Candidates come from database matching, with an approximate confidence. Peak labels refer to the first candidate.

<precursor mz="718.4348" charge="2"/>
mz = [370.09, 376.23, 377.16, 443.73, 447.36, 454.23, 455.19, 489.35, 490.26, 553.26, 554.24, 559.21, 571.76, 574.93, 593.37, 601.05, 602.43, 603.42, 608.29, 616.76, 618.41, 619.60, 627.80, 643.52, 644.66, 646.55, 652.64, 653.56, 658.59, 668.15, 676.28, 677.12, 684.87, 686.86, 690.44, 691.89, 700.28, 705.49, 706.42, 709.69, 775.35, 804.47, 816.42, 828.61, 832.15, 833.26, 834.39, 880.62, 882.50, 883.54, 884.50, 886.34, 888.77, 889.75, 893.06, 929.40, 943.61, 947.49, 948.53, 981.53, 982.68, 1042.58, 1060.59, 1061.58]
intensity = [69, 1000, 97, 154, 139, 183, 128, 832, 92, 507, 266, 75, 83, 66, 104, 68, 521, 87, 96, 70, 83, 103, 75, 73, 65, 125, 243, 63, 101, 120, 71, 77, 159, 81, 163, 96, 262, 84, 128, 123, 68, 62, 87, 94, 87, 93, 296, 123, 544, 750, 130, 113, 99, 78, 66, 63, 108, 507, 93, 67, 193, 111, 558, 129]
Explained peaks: y1 +K[+229.1629] = 376.23; y2 +L = 489.35; y3 +L = 602.43; y5 +II = 828.61; y6 +D = 943.61; y8 2+ +EI = 593.37; b5 = 608.29; b7 +II = 834.39; b8 +L = 947.49; b9 +L = 1060.59; b7-H2O = 816.42; b8-H2O = 929.40; b9-H2O = 1042.58; prec-H2O 2+ = 709.69; y1 13C = 377.16; y2 13C = 490.26; y3 13C = 603.42; b8 13C = 948.53; b9 13C = 1061.58
ID: YSEIDIILLK[+229.1629], probability 0.99
Mods: a TMT 6/10/11-plex tag on K10; Formula: C65[13C]4H115N12[15N]O19; Precursor error: +1.0 ppm; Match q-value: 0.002; Protein: Transportin-2 (TNPO2, O14787); Position in protein: 308-317; Organism: Homo sapiens; Neutral mass: 1434.855 Da

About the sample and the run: Species of origin: Homo sapiens. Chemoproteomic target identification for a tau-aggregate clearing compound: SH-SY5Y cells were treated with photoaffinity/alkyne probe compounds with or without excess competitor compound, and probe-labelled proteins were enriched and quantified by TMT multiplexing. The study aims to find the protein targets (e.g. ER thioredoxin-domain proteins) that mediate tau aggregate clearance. The sample: strain: SH-SY5Y; material: cell lysate; extract: streptavidin enrichment of probe-labelled proteins. For digestion, trypsin was used. Setup: Orbitrap Fusion Lumos, CID. Fragment masses are of low resolution, good to about 0.5 m/z.